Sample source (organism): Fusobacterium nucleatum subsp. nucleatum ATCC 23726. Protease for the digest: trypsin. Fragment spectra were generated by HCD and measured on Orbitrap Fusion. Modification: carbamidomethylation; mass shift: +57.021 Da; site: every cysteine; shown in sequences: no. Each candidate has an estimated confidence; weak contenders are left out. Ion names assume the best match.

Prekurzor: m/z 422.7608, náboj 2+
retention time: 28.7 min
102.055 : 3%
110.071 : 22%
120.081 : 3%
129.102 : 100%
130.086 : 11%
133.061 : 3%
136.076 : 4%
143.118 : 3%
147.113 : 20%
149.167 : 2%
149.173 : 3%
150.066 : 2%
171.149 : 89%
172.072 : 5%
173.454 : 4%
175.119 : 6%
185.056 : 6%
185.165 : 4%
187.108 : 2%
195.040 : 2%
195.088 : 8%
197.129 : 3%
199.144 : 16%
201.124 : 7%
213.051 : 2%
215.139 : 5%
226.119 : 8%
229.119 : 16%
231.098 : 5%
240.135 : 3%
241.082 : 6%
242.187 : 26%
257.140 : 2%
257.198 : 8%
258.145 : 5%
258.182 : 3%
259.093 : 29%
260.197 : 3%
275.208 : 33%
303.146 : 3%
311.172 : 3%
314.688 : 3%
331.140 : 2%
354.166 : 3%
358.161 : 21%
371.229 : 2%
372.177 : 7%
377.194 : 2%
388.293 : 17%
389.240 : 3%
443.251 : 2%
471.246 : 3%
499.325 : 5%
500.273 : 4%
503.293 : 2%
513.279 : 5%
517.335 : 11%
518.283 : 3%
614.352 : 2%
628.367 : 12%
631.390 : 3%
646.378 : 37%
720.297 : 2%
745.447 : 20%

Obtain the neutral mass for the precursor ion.
The value is 843.507 Da, the product of (m/z − 1.00728) and 2.

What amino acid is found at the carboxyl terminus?
Residue: lysine (K).

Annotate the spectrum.
immonium E (102.055); y1-H2O (129.102); y1-NH3 (130.086); y1 (147.113); a2 (171.149); b2 (199.144); int VE-CO (201.124); int VE (229.119); int EE-CO (231.098); int EE-H2O (241.082); int LK (242.187); y2-H2O (257.198); y2-NH3 (258.182); int EE (259.093); y2 (275.208); y5-H2O++ (314.688); int EEL-H2O (354.166); int VEE (358.161); int ELK (371.229); int EEL (372.177); y3 (388.293); int VEEL (471.246); y4-H2O (499.325); int EELK (500.273); y4 (517.335); y5-H2O (628.367); y5 (646.378); y6 (745.447)

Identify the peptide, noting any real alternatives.
VVEELKK - 99%

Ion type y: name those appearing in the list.
y1, y2, y3, y4, y5 and y6.

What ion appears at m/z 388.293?
m/z 388.293 is identified as y3, representing the last 3 residues (LKK), charge 1+.

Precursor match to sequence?
+0.6 ppm, based on a calculated m/z of 422.7606.